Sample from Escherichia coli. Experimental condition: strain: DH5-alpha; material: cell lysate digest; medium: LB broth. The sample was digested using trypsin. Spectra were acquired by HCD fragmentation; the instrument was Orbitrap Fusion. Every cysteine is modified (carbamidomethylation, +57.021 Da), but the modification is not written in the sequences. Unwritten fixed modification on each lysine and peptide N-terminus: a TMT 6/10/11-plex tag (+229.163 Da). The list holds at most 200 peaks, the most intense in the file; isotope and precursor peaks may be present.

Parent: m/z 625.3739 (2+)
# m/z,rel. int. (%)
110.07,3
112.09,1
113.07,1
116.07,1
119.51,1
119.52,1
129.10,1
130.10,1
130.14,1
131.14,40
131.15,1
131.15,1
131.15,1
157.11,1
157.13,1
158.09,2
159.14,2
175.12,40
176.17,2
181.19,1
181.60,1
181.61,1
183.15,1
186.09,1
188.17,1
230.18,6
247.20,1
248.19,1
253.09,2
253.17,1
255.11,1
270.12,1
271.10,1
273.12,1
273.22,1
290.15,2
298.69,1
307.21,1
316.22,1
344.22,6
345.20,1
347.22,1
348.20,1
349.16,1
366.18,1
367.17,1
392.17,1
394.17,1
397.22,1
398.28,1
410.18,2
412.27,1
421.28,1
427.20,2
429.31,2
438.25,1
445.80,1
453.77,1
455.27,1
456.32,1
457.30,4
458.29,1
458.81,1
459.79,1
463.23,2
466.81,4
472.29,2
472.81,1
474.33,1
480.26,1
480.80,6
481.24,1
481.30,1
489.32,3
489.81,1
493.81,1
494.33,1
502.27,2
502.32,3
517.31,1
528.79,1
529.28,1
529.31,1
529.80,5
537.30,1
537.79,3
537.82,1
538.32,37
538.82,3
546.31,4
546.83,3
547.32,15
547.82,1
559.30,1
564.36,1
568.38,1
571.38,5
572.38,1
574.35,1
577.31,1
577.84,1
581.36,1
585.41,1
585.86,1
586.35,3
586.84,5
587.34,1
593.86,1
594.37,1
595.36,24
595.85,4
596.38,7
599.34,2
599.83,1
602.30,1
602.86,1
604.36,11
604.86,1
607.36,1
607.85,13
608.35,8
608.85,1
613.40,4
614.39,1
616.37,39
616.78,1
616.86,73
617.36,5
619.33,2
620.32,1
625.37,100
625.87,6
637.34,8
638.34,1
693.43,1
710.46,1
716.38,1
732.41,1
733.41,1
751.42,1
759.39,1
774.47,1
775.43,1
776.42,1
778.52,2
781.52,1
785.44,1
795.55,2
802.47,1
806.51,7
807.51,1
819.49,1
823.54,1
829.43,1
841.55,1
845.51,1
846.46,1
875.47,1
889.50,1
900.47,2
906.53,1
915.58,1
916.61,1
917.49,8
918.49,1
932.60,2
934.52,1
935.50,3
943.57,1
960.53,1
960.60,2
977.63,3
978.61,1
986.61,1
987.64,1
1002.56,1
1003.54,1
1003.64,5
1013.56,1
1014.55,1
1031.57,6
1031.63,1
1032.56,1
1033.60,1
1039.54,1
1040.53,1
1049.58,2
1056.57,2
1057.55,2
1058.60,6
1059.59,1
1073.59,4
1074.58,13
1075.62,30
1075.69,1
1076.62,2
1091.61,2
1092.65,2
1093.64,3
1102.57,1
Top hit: NIRPLHDR [fairly confident, 95%]
Modified residues: only the fixed ones
Bonds covered: 7 of 7
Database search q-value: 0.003
Species: Escherichia coli
Residues whose order the peaks leave open: none
Identified fragments:
- 110.07: immonium H
- 112.09: immonium R-NH3
- 130.14: reporter
- 131.14: reporter
- 131.15: reporter
- 131.15: reporter
- 157.11: y1-H2O
- 158.09: y1-NH3
- 175.12: y1
- 253.09: internal HD
- 273.12: y2-NH3
- 290.15: y2
- 316.22: a1
- 344.22: b1
- 347.22: b4-NH3++
- 348.20: internal PLH
- 366.18: internal LHD
- 397.22: y6++
- 410.18: y3-NH3
- 412.27: b5++
- 427.20: y3
- 429.31: a2
- 453.77: y7++
- 457.30: b2
- 463.23: internal PLHD
- 472.29: b6-NH3++
- 480.80: b6++
- 481.30: b6++ isotope
- 529.31: b7-H2O++
- 529.80: b7-NH3++
- 538.32: b7++
- 538.82: b7++ isotope
- 585.41: a3
- 596.38: b3-NH3
- 613.40: b3
- 616.37: precursor-H2O++
- 616.86: precursor-NH3++
- 617.36: precursor-NH3++ isotope
- 619.33: y5-H2O
- 620.32: y5-NH3
- 625.37: precursor++
- 625.87: precursor++ isotope
- 637.34: y5
- 638.34: y5 isotope
- 693.43: b4-NH3
- 710.46: b4
- 775.43: y6-H2O
- 776.42: y6-NH3
- 795.55: a5
- 806.51: b5-NH3
- 807.51: b5-NH3 isotope
- 823.54: b5
- 889.50: y7-NH3
- 906.53: y7
- 932.60: a6
- 943.57: b6-NH3
- 960.60: b6
- 1058.60: b7-NH3
- 1075.62: b7
- 1076.62: b7 isotope